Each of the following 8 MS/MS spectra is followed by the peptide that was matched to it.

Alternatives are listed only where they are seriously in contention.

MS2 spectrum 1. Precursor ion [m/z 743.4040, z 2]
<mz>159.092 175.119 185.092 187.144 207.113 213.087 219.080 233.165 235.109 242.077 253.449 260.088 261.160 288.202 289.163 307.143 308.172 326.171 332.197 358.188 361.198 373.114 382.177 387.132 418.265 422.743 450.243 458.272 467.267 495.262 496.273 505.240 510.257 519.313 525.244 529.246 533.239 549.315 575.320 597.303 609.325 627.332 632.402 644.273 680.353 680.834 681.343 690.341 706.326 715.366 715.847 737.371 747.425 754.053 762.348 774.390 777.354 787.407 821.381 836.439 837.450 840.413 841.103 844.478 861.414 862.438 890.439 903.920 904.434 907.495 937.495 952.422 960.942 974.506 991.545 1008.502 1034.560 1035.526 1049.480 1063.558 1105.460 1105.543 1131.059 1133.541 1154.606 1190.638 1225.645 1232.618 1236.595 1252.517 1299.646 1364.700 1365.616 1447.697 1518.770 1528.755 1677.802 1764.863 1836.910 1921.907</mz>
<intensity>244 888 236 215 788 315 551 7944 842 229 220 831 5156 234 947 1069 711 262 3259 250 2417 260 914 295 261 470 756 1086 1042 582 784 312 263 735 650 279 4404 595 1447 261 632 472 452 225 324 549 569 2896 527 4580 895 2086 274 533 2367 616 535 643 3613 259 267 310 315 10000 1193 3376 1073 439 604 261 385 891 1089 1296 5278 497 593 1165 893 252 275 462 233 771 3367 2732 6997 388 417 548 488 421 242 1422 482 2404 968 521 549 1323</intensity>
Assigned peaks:
| m/z | ion |
|---|---|
| 418.265 | y4 |
| 519.313 | y5 |
| 632.402 | y6 |
| 747.425 | y7 |
| 844.478 | y8 |
| 422.743 | y8^2 |
| 991.545 | y9 |
| 496.273 | y9^2 |
| 1154.606 | y10 |
| 1225.645 | y11 |
| 261.160 | b2 |
| 332.197 | b3 |
| 495.262 | b4 |
| 233.165 | a2 |
| 467.267 | a4 |
| 326.171 | internal PDI |
| 382.177 | internal AYF |
| 627.332 | internal PDITTV |
Candidate: FIAYFPDITTVAK (secure)
Share of listed intensity explained: 40%
Protein's organism: Nematostella vectensis
Observed mass: 1484.793 Da

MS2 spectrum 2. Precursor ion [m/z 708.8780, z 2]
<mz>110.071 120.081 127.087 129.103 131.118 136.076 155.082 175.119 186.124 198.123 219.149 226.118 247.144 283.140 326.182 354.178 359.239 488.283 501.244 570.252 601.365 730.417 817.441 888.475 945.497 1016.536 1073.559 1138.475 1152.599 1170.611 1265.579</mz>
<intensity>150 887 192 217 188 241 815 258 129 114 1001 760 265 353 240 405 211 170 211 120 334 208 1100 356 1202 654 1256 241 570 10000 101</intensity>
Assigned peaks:
| m/z | ion |
|---|---|
| 175.119 | y1 |
| 359.239 | y3 |
| 488.283 | y4 |
| 601.365 | y5 |
| 817.441 | y7 |
| 888.475 | y8 |
| 945.497 | y9 |
| 1016.536 | y10 |
| 1073.559 | y11 |
| 1170.611 | y12 |
| 247.144 | b2 |
| 1152.599 | y12-H2O |
| 326.182 | b3-H2O |
| 219.149 | a2 |
| 127.087 | internal PG-CO |
| 155.082 | internal PG |
| 226.118 | internal PGA |
| 283.140 | internal PGAG |
| 354.178 | internal PGAGA |
| 120.081 | imm(F) |
Candidate: FVPGAGASEIELAR (secure)
Share of listed intensity explained: 92%
Protein's organism: Nematostella vectensis
Observed mass: 1415.741 Da

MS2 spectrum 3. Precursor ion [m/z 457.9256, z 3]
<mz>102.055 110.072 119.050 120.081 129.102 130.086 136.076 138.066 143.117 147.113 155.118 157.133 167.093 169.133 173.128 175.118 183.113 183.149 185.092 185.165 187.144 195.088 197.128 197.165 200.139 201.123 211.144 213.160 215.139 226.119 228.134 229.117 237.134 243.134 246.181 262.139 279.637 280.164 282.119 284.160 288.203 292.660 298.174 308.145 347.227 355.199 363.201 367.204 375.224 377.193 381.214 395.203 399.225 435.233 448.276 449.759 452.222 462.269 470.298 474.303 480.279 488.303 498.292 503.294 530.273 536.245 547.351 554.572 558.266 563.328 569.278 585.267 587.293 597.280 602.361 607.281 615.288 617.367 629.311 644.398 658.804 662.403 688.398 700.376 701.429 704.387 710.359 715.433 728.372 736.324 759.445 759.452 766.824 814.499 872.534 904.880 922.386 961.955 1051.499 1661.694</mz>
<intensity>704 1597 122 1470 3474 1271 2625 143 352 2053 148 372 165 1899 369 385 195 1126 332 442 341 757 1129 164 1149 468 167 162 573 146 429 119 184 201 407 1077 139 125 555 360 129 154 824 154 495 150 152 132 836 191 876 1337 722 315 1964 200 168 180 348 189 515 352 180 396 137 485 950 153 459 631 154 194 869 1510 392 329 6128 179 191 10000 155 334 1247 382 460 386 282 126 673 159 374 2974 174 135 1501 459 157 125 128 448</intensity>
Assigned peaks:
| m/z | ion |
|---|---|
| 147.113 | y1 |
| 246.181 | y2 |
| 347.227 | y3 |
| 448.276 | y4 |
| 644.398 | y6 |
| 814.499 | y8 |
| 195.088 | b2 |
| 282.119 | b3 |
| 395.203 | b4 |
| 558.266 | b5 |
| 279.637 | b5^2 |
| 615.288 | b6 |
| 308.145 | b6^2 |
| 728.372 | b7 |
| 129.102 | y1-H2O |
| 130.086 | y1-NH3 |
| 480.279 | y9-H2O^2 |
| 377.193 | b4-H2O |
| 597.280 | b6-H2O |
| 710.359 | b7-H2O |
| 167.093 | a2 |
| 530.273 | a5 |
| 587.293 | a6 |
| 700.376 | a7 |
| 169.133 | internal PV-CO |
| 173.128 | internal SL-CO |
| 183.113 | internal SL-H2O |
| 183.149 | internal LP-CO |
| 197.128 | internal PV |
| 201.123 | internal SL |
| 211.144 | internal LP |
| 280.164 | internal PVT-H2O |
| 298.174 | internal PVT |
| 399.225 | internal PVTT |
| 498.292 | internal PVTTV |
| 110.072 | imm(H) |
| 136.076 | imm(Y) |
Candidate: HGSLYGLPVTTVK (secure)
Share of listed intensity explained: 63%
Observed mass: 1370.755 Da

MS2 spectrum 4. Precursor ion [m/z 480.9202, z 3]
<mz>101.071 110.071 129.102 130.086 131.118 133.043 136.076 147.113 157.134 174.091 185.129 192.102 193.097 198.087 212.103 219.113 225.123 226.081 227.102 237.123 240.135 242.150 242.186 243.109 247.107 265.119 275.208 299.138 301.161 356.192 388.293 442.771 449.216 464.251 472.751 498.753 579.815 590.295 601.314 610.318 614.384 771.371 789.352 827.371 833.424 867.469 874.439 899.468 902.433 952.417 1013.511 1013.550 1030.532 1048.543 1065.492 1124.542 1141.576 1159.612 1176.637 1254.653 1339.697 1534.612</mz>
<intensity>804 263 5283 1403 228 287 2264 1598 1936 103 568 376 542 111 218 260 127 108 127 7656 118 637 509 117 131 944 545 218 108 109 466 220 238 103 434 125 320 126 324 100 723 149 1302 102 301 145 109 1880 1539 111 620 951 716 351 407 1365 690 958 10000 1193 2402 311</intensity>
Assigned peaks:
| m/z | ion |
|---|---|
| 147.113 | y1 |
| 275.208 | y2 |
| 388.293 | y3 |
| 614.384 | y5 |
| 442.771 | y7^2 |
| 1176.637 | y9 |
| 1339.697 | y10 |
| 265.119 | b2 |
| 827.371 | b6 |
| 129.102 | y1-H2O |
| 130.086 | y1-NH3 |
| 1159.612 | y9-NH3 |
| 579.815 | y9-H2O^2 |
| 247.107 | b2-H2O |
| 237.123 | a2 |
| 212.103 | internal NP |
| 227.102 | internal PE |
| 242.186 | internal LK |
| 449.216 | internal YER |
| 136.076 | imm(Y) |
Candidate: TYYERNPELKK (secure)
Share of listed intensity explained: 64%
Protein's organism: Nematostella vectensis
Observed mass: 1439.739 Da

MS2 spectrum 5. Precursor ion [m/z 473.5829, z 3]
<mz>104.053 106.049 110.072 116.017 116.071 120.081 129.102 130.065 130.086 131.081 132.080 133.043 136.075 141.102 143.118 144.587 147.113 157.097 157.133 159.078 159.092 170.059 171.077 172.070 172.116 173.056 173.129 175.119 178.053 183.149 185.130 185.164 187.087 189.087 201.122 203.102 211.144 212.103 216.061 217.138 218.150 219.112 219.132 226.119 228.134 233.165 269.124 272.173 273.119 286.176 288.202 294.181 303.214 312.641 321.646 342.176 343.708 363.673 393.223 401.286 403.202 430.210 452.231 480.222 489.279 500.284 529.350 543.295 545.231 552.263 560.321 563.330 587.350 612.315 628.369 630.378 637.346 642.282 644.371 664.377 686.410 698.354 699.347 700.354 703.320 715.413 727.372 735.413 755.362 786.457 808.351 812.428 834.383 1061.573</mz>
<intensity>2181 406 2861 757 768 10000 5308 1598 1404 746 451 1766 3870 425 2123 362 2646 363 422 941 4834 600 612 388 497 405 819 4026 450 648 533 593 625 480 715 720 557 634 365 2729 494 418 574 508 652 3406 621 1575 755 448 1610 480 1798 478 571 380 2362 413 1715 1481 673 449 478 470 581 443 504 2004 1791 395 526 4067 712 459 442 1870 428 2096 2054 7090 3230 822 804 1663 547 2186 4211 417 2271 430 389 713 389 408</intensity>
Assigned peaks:
| m/z | ion |
|---|---|
| 175.119 | y1 |
| 393.223 | y3 |
| 563.330 | y5 |
| 664.377 | y6 |
| 159.078 | b2 |
| 545.231 | b5 |
| 273.119 | b5^2 |
| 642.282 | b6 |
| 321.646 | b6^2 |
| 755.362 | b7 |
| 489.279 | y4-NH3 |
| 312.641 | b6-H2O^2 |
| 131.081 | a2 |
| 727.372 | a7 |
| 120.081 | imm(F) |
Candidate: SADRDPITGLFAR (secure)
Share of listed intensity explained: 32%
Protein's organism: Nematostella vectensis
Observed mass: 1417.727 Da

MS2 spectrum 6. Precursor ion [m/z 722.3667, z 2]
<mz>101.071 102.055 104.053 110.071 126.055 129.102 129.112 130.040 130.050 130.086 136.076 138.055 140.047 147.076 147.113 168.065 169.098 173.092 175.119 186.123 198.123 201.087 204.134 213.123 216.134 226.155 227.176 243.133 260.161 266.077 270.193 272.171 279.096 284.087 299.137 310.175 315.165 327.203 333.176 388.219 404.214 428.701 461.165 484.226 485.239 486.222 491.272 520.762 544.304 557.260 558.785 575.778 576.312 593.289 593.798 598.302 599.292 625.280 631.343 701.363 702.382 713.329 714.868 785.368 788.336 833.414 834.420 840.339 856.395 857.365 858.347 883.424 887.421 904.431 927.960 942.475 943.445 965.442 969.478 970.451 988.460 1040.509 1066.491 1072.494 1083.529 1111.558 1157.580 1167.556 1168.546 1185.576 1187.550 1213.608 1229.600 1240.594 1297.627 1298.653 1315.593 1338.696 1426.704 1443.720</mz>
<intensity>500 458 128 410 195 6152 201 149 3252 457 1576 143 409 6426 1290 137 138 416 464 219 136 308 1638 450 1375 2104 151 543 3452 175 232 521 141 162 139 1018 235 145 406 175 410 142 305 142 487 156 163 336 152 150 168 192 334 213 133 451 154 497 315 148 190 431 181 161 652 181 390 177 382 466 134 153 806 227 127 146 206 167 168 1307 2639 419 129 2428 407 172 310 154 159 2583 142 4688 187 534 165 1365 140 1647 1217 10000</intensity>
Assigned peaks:
| m/z | ion |
|---|---|
| 147.113 | y1 |
| 204.134 | y2 |
| 333.176 | y3 |
| 404.214 | y4 |
| 270.193 | b2 |
| 785.368 | b6 |
| 856.395 | b7 |
| 428.701 | b7^2 |
| 969.478 | b8 |
| 485.239 | b8^2 |
| 1040.509 | b9 |
| 520.762 | b9^2 |
| 1111.558 | b10 |
| 1240.594 | b11 |
| 1297.627 | b12 |
| 129.102 | y1-H2O |
| 130.086 | y1-NH3 |
| 186.123 | y2-H2O |
| 315.165 | y3-H2O |
| 129.112 | a1 |
| 1443.720 | prec |
| 102.055 | imm(E) |
Candidate: RIPEC(cam)EALAAEGK (probable)
Share of listed intensity explained: 32%
Observed mass: 1442.719 Da

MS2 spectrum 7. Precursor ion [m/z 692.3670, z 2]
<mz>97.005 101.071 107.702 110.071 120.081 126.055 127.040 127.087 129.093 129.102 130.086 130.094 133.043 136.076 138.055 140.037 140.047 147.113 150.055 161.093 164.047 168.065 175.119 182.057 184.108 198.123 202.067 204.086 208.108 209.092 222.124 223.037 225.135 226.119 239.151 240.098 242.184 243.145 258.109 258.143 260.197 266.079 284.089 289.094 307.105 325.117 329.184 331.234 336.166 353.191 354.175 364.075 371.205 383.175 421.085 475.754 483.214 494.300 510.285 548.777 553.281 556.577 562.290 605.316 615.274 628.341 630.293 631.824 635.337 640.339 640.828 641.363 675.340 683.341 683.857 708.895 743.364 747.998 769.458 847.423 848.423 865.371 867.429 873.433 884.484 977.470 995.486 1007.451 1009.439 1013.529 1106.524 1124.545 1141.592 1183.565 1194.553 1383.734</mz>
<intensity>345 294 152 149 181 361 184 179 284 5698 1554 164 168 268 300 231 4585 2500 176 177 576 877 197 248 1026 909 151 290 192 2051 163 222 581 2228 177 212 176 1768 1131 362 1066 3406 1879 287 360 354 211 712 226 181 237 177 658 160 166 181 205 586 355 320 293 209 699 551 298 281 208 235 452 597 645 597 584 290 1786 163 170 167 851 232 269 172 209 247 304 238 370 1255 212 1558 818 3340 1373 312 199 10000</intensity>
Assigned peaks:
| m/z | ion |
|---|---|
| 147.113 | y1 |
| 260.197 | y2 |
| 331.234 | y3 |
| 494.300 | y4 |
| 641.363 | y5 |
| 769.458 | y6 |
| 884.484 | y7 |
| 1013.529 | y8 |
| 1141.592 | y9 |
| 635.337 | y10^2 |
| 243.145 | b2 |
| 371.205 | b3 |
| 615.274 | b5 |
| 743.364 | b6 |
| 1124.545 | b9 |
| 129.102 | y1-H2O |
| 130.086 | y1-NH3 |
| 562.290 | y9-H2O^2 |
| 225.135 | b2-H2O |
| 226.119 | b2-NH3 |
| 353.191 | b3-H2O |
| 354.175 | b3-NH3 |
| 483.214 | b4-NH3 |
| 1106.524 | b9-H2O |
| 683.857 | prec-NH3^2 |
| 1383.734 | prec |
| 101.071 | imm(Q) |
| 120.081 | imm(F) |
| 136.076 | imm(Y) |
Candidate: NKQEDKFYAIK (secure)
Share of listed intensity explained: 56%
Protein's organism: Nematostella vectensis
Observed mass: 1382.719 Da

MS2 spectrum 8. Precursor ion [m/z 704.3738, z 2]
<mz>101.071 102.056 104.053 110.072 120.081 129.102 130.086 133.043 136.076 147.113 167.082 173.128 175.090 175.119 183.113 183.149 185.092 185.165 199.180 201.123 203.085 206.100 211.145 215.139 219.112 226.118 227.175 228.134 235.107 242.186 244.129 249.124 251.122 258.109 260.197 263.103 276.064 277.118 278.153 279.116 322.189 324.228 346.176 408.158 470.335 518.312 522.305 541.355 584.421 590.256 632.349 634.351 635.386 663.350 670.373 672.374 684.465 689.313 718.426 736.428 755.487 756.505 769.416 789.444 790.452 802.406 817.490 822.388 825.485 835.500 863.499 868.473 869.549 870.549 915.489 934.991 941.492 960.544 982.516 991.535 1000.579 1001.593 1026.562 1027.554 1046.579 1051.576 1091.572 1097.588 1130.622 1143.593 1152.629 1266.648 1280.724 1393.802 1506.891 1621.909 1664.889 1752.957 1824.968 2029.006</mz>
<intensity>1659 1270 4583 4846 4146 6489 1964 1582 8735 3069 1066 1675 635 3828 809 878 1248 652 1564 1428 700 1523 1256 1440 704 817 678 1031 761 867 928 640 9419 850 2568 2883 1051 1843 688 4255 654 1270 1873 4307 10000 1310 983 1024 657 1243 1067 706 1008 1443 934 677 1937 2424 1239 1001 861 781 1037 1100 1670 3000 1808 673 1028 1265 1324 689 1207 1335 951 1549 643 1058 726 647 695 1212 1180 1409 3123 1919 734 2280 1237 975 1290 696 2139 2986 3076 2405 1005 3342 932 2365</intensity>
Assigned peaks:
| m/z | ion |
|---|---|
| 147.113 | y1 |
| 260.197 | y2 |
| 470.335 | y4 |
| 684.465 | y6 |
| 869.549 | y8 |
| 1000.579 | y9 |
| 279.116 | b2 |
| 408.158 | b3 |
| 129.102 | y1-H2O |
| 130.086 | y1-NH3 |
| 242.186 | y2-H2O |
| 251.122 | a2 |
| 324.228 | internal IPI |
| 102.056 | imm(E) |
| 104.053 | imm(M) |
| 120.081 | imm(F) |
| 870.549 | y8 isotope |
Candidate: MFEMNATIPIIK (secure)
Share of listed intensity explained: 33%
Protein's organism: Nematostella vectensis
Observed mass: 1406.733 Da

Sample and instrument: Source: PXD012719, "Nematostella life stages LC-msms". The biological material was derived from Nematostella vectensis. Digestion protease: trypsin. Mass spectrometer used: Q Exactive. Fragment m/z values are singly charged equivalents where a charge could be assigned, and as recorded otherwise.